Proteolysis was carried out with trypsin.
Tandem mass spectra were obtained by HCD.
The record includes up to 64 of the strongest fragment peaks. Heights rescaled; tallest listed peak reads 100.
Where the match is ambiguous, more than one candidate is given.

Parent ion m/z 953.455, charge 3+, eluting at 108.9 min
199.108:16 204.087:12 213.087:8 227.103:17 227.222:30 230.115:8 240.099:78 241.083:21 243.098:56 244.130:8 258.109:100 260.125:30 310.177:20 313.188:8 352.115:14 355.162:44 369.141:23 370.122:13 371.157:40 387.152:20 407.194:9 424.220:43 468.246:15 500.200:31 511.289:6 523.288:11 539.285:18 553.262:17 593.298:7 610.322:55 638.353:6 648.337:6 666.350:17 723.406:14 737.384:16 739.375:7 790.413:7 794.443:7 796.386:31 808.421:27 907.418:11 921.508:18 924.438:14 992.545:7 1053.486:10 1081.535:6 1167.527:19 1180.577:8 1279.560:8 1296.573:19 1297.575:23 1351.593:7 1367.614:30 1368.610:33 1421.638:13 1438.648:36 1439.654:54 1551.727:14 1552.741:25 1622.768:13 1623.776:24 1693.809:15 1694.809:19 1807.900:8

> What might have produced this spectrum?
[Acetyl]-AEQEPTPEQLAAIAAENEQGESVNYK
Match probability: 99%

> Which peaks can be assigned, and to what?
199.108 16 none
204.087 12 none
213.087 8 none
227.103 17 none
227.222 30 none
230.115 8 none
240.099 78 none
241.083 21 none
243.098 56 b2
244.130 8 none
258.109 100 none
260.125 30 none
310.177 20 y2
313.188 8 int QLA
352.115 14 none
355.162 44 int QEP
369.141 23 int EQE-H2O
370.122 13 none
371.157 40 b3
387.152 20 int EQE
407.194 9 y3-NH3
424.220 43 y3
468.246 15 int PEQL
500.200 31 b4
511.289 6 none
523.288 11 y4
539.285 18 int PEQLA
553.262 17 int PTPEQ
593.298 7 y5-NH3
610.322 55 y5
638.353 6 none
648.337 6 none
666.350 17 int PTPEQL
723.406 14 none
737.384 16 none
739.375 7 none
790.413 7 none
794.443 7 none
796.386 31 y7
808.421 27 none
907.418 11 y8-NH3
921.508 18 none
924.438 14 y8
992.545 7 none
1053.486 10 y9
1081.535 6 none
1167.527 19 y10
1180.577 8 none
1279.560 8 none
1296.573 19 y11
1297.575 23 y11 13C
1351.593 7 none
1367.614 30 y12
1368.610 33 y12 13C
1421.638 13 none
1438.648 36 y13
1439.654 54 y13 13C
1551.727 14 y14
1552.741 25 y14 13C
1622.768 13 y15
1623.776 24 y15 13C
1693.809 15 y16
1694.809 19 y16 13C
1807.900 8 none

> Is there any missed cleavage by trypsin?
No missed cleavages.

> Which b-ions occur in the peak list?
b2, b3 and b4.

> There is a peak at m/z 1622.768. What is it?
You are looking at y15 at m/z 1622.768, which corresponds to the last 15 residues (AIAAENEQGESVNYK), charge 1+.